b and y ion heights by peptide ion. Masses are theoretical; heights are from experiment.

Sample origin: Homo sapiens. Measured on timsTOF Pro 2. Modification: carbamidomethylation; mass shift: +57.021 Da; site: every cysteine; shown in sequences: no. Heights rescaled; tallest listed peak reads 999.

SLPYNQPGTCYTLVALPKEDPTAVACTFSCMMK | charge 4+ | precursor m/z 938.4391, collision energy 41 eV
278.153 144 y2
532.705 614 y8++
568.224 590 y9++
569.224 120 y4
656.256 337 y5
703.341 421 b6
803.325 144 y6
904.373 337 y7
986.935 759 y17++
1064.403 578 y8
1067.038 614 b19++
1078.996 734 y19++
1124.551 289 b20++
1128.530 120 y20++
1135.440 999 y9
1305.546 566 y11
1594.757 144 b14

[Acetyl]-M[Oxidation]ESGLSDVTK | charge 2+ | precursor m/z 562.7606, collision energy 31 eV
462.256 999 y4
662.372 480 y6
663.265 192 b6
719.393 596 y7
806.425 211 y8

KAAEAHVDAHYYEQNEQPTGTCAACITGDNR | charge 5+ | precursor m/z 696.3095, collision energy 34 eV
289.162 536 y2
400.219 96 b4
418.190 168 y7++
461.210 176 y4
489.227 80 y9++
515.757 176 b10++
562.258 999 y5
608.315 88 b6
675.342 272 y6
678.820 496 b12++
743.341 248 b13++
747.327 248 y14++
807.371 304 b14++
822.410 104 b8
835.373 80 y7
864.392 80 b15++
893.448 192 b9
906.410 184 y8
928.914 272 b16++
977.447 80 y9
992.943 416 b17++
1137.478 104 y10
1193.570 416 b11

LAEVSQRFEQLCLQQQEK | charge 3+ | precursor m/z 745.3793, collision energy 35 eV
387.211 193 y6++
404.214 790 y3
413.239 564 b4
594.804 741 b10++
773.415 596 y6
911.449 354 y14++
933.446 193 y7
960.983 322 y15++
1025.505 999 y16++
1046.530 387 y8

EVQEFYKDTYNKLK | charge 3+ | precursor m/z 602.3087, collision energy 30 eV
251.671 955 y4++
260.197 521 y2
357.177 230 b3
383.727 203 y6++
388.292 362 y3
441.240 451 y7++
486.219 195 b4
502.335 990 y4
505.287 690 y8++
520.240 575 b8++
586.819 937 y9++
660.353 477 y10++
665.398 566 y5
724.875 601 y11++
766.446 699 y6
788.904 990 y12++
796.351 619 b6
838.438 539 y13++
881.473 999 y7
1009.568 690 y8
1172.631 362 y9
1319.699 760 y10

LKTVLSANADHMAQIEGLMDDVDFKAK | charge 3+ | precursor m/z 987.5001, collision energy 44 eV
242.186 407 b2
343.234 564 b3
346.245 546 y3
442.302 379 b4
493.313 194 y4
555.386 564 b5
608.340 351 y5
641.335 342 b12++
642.419 351 b6
676.853 305 b13++
684.329 278 y12++
707.409 611 y6
740.871 999 y13++
740.882 222 b14++
861.946 240 b16++
890.457 407 b17++
937.463 361 y8
946.999 259 b18++
974.469 638 y17++
1012.519 204 b19++
1013.563 102 b10
1067.501 111 y19++
1068.503 194 y9
1124.522 92 y20++
1160.041 102 y21++
1177.080 92 b22++
1203.557 638 y22++
1234.593 389 b23++
1238.609 102 y11
1260.099 472 y23++
1308.128 287 b24++
1309.633 120 y24++
1352.699 102 b13
1360.157 435 y25++
1367.651 435 y12
1608.794 342 y14
1679.831 194 y15

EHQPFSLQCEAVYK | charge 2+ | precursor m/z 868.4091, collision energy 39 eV
267.109 256 b2
310.176 705 y2
395.167 472 b3
409.245 101 y3
480.282 77 y4
609.324 999 y5
639.289 93 b5
769.355 85 y6
839.405 457 b7
897.413 387 y7
967.463 85 b8
1010.498 178 y8
1097.530 93 y9
1244.598 565 y10
1327.574 77 b11
1341.651 945 y11
1469.709 186 y12

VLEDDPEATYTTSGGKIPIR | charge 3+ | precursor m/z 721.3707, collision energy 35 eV
213.160 305 b2
342.202 217 b3
370.742 182 y7++
385.256 999 y3
457.229 108 b4
464.782 487 y9++
498.340 502 y4
515.306 694 y10++
572.256 217 b5
596.838 49 y11++
626.435 113 y5
647.362 320 y12++
682.880 566 y13++
683.456 54 y6
740.478 330 y7
795.928 758 y15++
827.510 600 y8
853.441 231 y16++
910.955 664 y17++
928.557 256 y9
970.436 49 b9
975.476 187 y18++
1029.605 330 y10
1032.018 49 y19++
1192.668 113 y11
1293.716 74 y12
1364.753 202 y13
1493.796 340 y14
1590.849 246 y15

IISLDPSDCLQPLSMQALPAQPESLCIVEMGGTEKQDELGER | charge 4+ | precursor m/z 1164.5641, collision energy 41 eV
427.292 385 b4
603.310 614 y5
841.430 157 b8
1114.545 400 b10
1189.054 528 y21++
1242.604 342 b11
1253.083 970 y22++
1337.128 999 y24++
1429.189 628 y26++
1493.218 157 y27++
1602.255 143 y29++

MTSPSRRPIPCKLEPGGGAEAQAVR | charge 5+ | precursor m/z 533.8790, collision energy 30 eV
274.187 184 y2
345.224 597 y3
408.711 324 b7++
458.236 162 y10++
473.283 999 y4
544.320 508 y5
562.306 318 b10++
642.321 117 b11++
660.313 56 b6
673.363 206 y6
827.432 430 b14++
913.467 56 b8
961.490 201 b18++
997.009 145 b19++
1012.517 61 y11
1026.551 212 b9